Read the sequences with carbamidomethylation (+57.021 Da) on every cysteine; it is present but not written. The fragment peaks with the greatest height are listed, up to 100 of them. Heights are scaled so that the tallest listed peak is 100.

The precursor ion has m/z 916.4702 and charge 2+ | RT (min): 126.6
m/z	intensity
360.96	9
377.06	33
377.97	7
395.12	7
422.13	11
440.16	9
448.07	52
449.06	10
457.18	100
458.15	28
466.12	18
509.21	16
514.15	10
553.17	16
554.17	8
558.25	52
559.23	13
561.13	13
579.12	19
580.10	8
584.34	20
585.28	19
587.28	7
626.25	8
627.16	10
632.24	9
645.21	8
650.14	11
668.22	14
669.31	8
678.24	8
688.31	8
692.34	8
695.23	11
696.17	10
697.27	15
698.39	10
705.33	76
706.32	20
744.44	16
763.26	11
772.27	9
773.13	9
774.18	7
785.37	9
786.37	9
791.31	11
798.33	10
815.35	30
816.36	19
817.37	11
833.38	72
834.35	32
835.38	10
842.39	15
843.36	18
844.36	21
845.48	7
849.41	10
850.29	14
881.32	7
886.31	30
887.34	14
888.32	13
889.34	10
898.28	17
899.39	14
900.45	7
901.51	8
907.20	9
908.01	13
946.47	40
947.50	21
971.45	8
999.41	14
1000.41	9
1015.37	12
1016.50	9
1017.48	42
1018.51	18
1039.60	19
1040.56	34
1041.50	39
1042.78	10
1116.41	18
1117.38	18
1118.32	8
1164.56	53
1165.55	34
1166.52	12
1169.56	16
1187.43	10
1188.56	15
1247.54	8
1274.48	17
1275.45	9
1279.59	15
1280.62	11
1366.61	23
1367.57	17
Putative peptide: (-17.03)-QPVSASDFALQFTPGKR
Certainty: fairly high
Lower-ranked matches: none
Molecular formula: C83H126N22O25
Precursor mass error: -0.3 ppm
Explained intensity: 55%
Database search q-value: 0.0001
Protein: Adenine deaminase (ade, Q7A9L5)
Protein positions: 391-407
Precursor neutral mass: 1830.926 Da
Labelled peaks: 457.18 y4, 558.25 y5, 705.33 y6, 833.38 y7, 946.47 y8, 1017.48 y9, 509.21 y9++, 1164.56 y10, 1279.59 y11, 1366.61 y12, 395.12 b4, 466.12 b5, 553.17 b6, 668.22 b7, 815.35 b8, 886.31 b9, 999.41 b10, 1274.48 b12, 440.16 y4-NH3, 688.31 y6-NH3, 377.06 b4-H2O, 448.07 b5-H2O, 650.14 b7-H2O, 458.15 y4 M+1, 554.17 b6 M+1, 559.23 y5 M+1, 706.32 y6 M+1, 834.35 y7 M+1, 887.34 b9 M+1, 947.50 y8 M+1, 1000.41 b10 M+1, 1018.51 y9 M+1, 1165.55 y10 M+1, 1275.45 b12 M+1, 1280.62 y11 M+1, 1367.57 y12 M+1

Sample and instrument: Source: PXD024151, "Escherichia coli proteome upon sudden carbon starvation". Biological source: Escherichia coli. Sample details: material: cells. Proteolysis was carried out with trypsin. Fragmentation by CID; spectra measured on LTQ Orbitrap Elite. Fragment tolerance: 0.5 m/z.